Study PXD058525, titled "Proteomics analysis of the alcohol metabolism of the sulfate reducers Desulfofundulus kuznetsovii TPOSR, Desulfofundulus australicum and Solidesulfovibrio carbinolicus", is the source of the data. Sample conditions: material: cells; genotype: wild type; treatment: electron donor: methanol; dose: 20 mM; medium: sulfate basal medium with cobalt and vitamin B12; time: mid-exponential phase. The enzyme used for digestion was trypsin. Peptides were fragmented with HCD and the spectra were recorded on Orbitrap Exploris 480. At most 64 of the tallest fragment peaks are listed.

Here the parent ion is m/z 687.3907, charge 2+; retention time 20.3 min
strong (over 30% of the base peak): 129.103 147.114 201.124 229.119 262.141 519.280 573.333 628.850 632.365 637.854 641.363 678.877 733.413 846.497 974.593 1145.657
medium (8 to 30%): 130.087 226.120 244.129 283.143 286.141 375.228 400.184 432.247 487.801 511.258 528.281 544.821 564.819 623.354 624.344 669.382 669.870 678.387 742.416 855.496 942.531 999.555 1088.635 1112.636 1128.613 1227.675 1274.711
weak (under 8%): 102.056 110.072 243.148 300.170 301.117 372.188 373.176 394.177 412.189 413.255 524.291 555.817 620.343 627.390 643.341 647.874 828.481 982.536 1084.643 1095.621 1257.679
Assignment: VEGNKLTLSGIDK (prob. 0.99)
Elemental formula: C59H104N16O21
Calculated monoisotopic mass: 1372.7562 Da
Protein match: Large ribosomal subunit protein uL6 (rplF, A0A4P6HSQ8)
Protein positions: 125-137
Residues the ladder does not order: none
Ions assigned:
  102.056 imm. E
  129.103 y1-H2O
  130.087 y1-NH3
  147.114 y1
  201.124 a2
  229.119 b2
  243.148 NK internal
  244.129 y2-H2O
  262.141 y2
  286.141 b3
  300.170 GNK internal
  301.117 EGN internal
  372.188 a4
  373.176 SGID internal
  375.228 y3
  400.184 b4
  413.255 GNKL internal
  432.247 y4
  487.801 y9(2+)
  511.258 b5-NH3
  519.280 y5
  528.281 b5
  544.821 y10(2+)
  564.819 y11-NH3(2+)
  573.333 y11(2+)
  623.354 b6-H2O
  624.344 b6-NH3
  628.850 y12-H2O(2+)
  632.365 y6
  637.854 y12(2+)
  641.363 b6
  678.387 prec-H2O(2+)
  678.877 prec-NH3(2+)
  733.413 y7
  742.416 b7
  828.481 y8-H2O
  846.497 y8
  855.496 b8
  942.531 b9
  974.593 y9
  999.555 b10
  1084.643 a11
  1088.635 y10
  1112.636 b11
  1145.657 y11
  1227.675 b12
  1257.679 y12-NH3
  1274.711 y12